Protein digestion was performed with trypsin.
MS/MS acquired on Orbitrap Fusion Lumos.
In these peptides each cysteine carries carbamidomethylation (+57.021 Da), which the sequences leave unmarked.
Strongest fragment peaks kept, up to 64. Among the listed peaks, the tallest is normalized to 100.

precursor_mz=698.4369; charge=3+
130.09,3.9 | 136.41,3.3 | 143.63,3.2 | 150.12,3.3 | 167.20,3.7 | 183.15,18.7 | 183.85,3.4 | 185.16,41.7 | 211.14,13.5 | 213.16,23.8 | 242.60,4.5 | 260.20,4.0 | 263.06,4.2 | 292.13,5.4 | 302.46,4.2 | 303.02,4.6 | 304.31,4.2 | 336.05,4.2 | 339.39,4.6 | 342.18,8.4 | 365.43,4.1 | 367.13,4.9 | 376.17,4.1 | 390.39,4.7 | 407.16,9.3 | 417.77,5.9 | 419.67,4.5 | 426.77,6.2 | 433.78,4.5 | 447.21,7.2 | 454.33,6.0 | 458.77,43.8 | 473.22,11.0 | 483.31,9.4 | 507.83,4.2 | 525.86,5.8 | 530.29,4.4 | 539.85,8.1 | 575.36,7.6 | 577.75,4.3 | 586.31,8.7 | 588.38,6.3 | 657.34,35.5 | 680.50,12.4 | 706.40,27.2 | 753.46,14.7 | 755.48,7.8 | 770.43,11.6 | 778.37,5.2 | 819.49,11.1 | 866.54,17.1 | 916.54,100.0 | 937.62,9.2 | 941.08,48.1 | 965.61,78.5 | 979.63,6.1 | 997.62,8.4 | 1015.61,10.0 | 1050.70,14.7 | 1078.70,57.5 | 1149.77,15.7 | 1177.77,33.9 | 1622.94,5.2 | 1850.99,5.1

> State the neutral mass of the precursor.
The value is 2092.289 Da, the product of (m/z − 1.00728) and 3.

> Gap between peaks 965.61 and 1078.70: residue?
Between the peaks lies a gap of 113.09, matching leucine or isoleucine (L/I), for which the residue mass is 113.08.

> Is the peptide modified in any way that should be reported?
Modifications to report: none.

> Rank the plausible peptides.
VLSSIRVPIIVPIMMLAIK (prob. 0.99)

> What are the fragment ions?
mz,ion
130.09,y_1-NH3
183.15,internal-PI-CO
185.16,a_2
211.14,internal-PI
213.16,b_2
260.20,y_2
342.18,internal-PIM
376.17,internal-IMM
417.77,b_8-H2O++
426.77,b_8++
447.21,internal-MMLA
458.77,y_8++
473.22,internal-PIMM
483.31,b_9++
539.85,b_10++
575.36,y_5
586.31,internal-PIMML
657.34,internal-PIMMLA
706.40,y_6
755.48,b_7
819.49,y_7
916.54,y_8
937.62,a_9
941.08,y_17++
965.61,b_9
997.62,y_18++
1015.61,y_9
1050.70,a_10
1078.70,b_10
1149.77,a_11
1177.77,b_11

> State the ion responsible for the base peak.
m/z: 916.54 | Ion: y_8 | Description: the last 8 residues (PIMMLAIK), charge 1+